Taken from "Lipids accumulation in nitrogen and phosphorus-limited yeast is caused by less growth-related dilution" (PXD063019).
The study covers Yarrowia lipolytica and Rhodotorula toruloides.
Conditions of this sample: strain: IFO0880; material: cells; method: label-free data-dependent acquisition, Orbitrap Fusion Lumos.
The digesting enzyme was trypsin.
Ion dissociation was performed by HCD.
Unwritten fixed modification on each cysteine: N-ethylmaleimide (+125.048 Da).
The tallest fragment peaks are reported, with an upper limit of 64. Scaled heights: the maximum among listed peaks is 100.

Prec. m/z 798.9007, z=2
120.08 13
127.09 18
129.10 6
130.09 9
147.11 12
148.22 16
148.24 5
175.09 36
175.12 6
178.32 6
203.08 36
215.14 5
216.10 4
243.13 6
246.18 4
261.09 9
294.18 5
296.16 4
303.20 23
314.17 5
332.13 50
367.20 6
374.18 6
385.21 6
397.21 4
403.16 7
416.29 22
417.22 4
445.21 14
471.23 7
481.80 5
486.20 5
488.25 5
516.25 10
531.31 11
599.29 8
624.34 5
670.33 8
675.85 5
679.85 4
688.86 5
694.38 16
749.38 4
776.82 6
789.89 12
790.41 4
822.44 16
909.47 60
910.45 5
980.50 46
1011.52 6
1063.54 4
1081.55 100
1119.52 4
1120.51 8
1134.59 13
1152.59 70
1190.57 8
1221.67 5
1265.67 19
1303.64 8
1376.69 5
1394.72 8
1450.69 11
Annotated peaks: 147.11 is y1 +K; 246.18 is y2 +V; 303.20 is y3 +G; 416.29 is y4 +I; 531.31 is y5 +D; 694.38 is y6 +Y; 822.44 is y7 +Q; 909.47 is y8 +S; 980.50 is y9 +A; 1081.55 is y10 +T; 1152.59 is y11 +A; 1265.67 is y12 +L; 1394.72 is y13 +E; 203.08 is b2 +AM; 332.13 is b3 +E; 445.21 is b4 +L; 516.25 is b5 +A; 1450.69 is b14; 129.10 is y1-H2O; 130.09 is y1-NH3; 1063.54 is y10-H2O; 1134.59 is y11-H2O; 624.34 is y12-H2O²⁺; 1376.69 is y13-H2O; 688.86 is y13-H2O²⁺; 599.29 is b6-H2O; 670.33 is b7-H2O; 175.09 is a2; 417.22 is a4; 488.25 is a5; 789.89 is precursor-H2O²⁺; 215.14 is int(EL-CO); 216.10 is int(SQ); 243.13 is int(EL); 261.09 is int(ME); 296.16 is int(ELA-H2O); 314.17 is int(ELA); 385.21 is int(DIGV)
Proposed sequence: AMELATASQYDIGVK
Reliability: very high
Not ruled out: none
Molecular formula: C69H113N17O24S
Error: +0.2 ppm
Matched intensity: 80%
Bond coverage: 13 of 14
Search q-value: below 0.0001
Measured neutral mass: 1595.787 Da
Order not shown by the fragments: A1-M2